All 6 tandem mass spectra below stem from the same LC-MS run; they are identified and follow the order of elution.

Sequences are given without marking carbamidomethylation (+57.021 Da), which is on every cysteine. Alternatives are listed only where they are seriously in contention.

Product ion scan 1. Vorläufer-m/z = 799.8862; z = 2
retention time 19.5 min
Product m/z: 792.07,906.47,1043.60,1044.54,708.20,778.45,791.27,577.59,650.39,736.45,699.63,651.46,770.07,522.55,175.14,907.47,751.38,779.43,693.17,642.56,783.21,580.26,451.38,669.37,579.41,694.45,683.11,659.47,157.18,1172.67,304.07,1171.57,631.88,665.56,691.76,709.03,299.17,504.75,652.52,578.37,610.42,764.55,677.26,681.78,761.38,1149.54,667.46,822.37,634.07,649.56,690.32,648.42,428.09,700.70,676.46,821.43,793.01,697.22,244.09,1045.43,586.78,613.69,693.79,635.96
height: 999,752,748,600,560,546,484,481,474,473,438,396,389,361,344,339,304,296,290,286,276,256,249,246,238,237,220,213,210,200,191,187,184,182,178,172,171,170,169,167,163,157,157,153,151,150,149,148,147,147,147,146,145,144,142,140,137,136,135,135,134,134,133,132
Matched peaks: 175.14 [y1 +R]; 451.38 [y3 +FE]; 579.41 [y4 +Q]; 650.39 [y5 +A]; 778.45 [y6 +Q]; 906.47 [y7 +Q]; 1043.60 [y8 +H]; 522.55 [y8++]; 1171.57 [y9 +Q]; 708.20 [y11++ +NE]; 764.55 [y12++ +L]; 299.17 [b3 +ALN]; 821.43 [b7]; 761.38 [y6-NH3]; 676.46 [b6-NH3]; 157.18 [a2 or y1-H2O]; 791.27 [prec-H2O++]; 779.43 [y6 isotope]; 907.47 [y7 isotope]; 1044.54 [y8 isotope]
Assignment: ALNEQHQQAQFER
ID confidence: almost certain, 99%
Neutral mass: 1597.758 Da

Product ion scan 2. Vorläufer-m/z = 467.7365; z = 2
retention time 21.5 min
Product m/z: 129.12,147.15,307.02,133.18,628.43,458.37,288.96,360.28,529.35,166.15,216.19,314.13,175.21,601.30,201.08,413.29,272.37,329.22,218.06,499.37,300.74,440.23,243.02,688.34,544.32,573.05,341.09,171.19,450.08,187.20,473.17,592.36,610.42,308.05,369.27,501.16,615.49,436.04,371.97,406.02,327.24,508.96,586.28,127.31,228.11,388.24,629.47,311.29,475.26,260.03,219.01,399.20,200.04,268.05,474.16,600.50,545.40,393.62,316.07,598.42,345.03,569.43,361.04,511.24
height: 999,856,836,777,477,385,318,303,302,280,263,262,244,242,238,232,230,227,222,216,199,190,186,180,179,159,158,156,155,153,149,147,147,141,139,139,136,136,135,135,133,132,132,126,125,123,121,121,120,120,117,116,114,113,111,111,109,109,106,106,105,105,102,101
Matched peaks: 147.15 [y2 +GA]; 307.02 [y3 +C]; 216.19 [b2 +SK]; 329.22 [b3 +I]; 458.37 [b4 +E]; 529.35 [b5 +A]; 628.43 [b6 +V]; 129.12 [y2-H2O]; 311.29 [b3-H2O]; 610.42 [b6-H2O]; 629.47 [b6 isotope]
Assignment: SKIEAVCGA
ID confidence: almost certain, 99%
Neutral mass: 933.458 Da

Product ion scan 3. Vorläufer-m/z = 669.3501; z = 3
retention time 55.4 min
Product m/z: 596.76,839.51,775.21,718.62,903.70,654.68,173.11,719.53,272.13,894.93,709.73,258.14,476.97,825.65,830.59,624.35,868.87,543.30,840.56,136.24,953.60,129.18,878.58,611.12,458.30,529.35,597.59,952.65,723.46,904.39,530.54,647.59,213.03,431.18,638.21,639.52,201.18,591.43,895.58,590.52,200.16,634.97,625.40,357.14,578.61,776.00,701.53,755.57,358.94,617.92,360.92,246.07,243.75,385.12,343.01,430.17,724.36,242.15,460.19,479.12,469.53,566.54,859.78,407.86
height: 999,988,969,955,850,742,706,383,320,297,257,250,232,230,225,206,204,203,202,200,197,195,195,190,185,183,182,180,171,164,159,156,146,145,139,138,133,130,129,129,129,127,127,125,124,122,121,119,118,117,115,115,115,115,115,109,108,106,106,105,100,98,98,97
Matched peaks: 430.17 [y4]; 529.35 [y5 +V]; 611.12 [y11++]; 654.68 [y12++ +S]; 718.62 [y13++ +Q]; 775.21 [y14++ +I]; 839.51 [y15++ +E]; 903.70 [y16++ +Q]; 201.18 [b2 +SL]; 458.30 [b4 +QE]; 173.11 [a2]; 136.24 [Y immonium]
Assignment: SLQEIQSAYGREDVAALR
ID confidence: almost certain, 99%
Neutral mass: 2005.028 Da

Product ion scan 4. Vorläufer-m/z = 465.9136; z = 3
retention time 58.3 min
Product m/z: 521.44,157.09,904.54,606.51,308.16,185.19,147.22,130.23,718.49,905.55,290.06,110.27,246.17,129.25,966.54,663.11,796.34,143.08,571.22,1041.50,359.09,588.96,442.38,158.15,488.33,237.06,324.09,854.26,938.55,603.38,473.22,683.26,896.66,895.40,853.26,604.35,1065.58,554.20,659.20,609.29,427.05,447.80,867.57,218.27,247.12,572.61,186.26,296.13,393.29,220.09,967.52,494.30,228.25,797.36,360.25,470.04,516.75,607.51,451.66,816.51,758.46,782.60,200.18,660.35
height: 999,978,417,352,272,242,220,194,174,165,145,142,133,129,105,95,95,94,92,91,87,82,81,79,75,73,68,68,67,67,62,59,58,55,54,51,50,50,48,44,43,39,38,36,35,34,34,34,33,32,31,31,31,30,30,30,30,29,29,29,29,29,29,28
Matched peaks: 246.17 [y5++]; 290.06 [y6++ +S]; 200.18 [b2 +KA]; 359.09 [b7++]; 473.22 [y5-H2O]; 157.09 [y1-H2O or b3++]; 442.38 [y9++ or b4]
Assignment: KAIEAFGTSASASR
ID confidence: highly likely, 85%
Neutral mass: 1394.719 Da

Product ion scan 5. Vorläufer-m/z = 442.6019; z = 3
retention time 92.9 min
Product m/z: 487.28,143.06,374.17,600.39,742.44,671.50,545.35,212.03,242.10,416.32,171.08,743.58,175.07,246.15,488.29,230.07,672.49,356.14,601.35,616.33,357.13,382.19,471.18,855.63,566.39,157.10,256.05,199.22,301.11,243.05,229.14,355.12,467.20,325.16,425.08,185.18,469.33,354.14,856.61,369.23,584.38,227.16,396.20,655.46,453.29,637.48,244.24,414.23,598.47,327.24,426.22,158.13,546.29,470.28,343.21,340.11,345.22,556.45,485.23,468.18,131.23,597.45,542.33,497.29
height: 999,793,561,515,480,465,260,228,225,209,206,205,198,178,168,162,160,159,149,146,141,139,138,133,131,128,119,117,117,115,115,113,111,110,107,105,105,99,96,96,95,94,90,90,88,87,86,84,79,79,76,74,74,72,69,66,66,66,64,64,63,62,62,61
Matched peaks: 175.07 [y1 +R]; 246.15 [y2 +A]; 374.17 [y3 +Q]; 487.28 [y4 +L]; 600.39 [y5 +L]; 671.50 [y6 +A]; 742.44 [y7 +A]; 855.63 [y8 +L]; 171.08 [b2 +GL]; 242.10 [b3 +A]; 471.18 [b6 +SAA]; 584.38 [b7 +L]; 655.46 [b8 +A]; 157.10 [y1-H2O]; 229.14 [y2-NH3]; 356.14 [y3-H2O]; 382.19 [b5-H2O]; 143.06 [a2]; 488.29 [y4 isotope]; 601.35 [y5 isotope]; 672.49 [y6 isotope]; 743.58 [y7 isotope]
Assignment: GLASAALAALLQAR
ID confidence: almost certain, 99%
Neutral mass: 1324.784 Da

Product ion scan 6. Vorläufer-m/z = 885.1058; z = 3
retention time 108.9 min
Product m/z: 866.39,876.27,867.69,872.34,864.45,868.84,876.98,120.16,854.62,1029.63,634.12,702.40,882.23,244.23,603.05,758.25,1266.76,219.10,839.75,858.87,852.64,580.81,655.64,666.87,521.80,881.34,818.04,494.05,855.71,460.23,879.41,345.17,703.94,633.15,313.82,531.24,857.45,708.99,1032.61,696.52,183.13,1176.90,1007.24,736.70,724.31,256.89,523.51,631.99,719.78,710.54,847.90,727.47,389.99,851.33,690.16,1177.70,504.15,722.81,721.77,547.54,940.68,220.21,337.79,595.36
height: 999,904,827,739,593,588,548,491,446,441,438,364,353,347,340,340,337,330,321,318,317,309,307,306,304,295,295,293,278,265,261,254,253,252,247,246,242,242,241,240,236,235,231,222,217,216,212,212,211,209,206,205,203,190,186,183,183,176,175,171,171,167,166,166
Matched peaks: 595.36 [y5]; 866.39 [y8 +GTL]; 1029.63 [y9 +Y]; 219.10 [b2 +FA]; 504.15 [b4 +VW]; 633.15 [b13++]; 690.16 [b14++ +L]; 879.41 [prec-H2O+++]; 120.16 [F immonium]
Assignment: FAVWGGTMATAGDLVFYGTLDGYLK
ID confidence: highly likely, 90%
Neutral mass: 2652.296 Da

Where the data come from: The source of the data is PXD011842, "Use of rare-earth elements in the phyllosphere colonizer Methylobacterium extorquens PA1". The sample was obtained from Methylorubrum extorquens PA1. Protease for the digest: trypsin. Fragmentation was carried out by HCD, with Orbitrap Fusion as the instrument. Fragment tolerance: 0.5 m/z.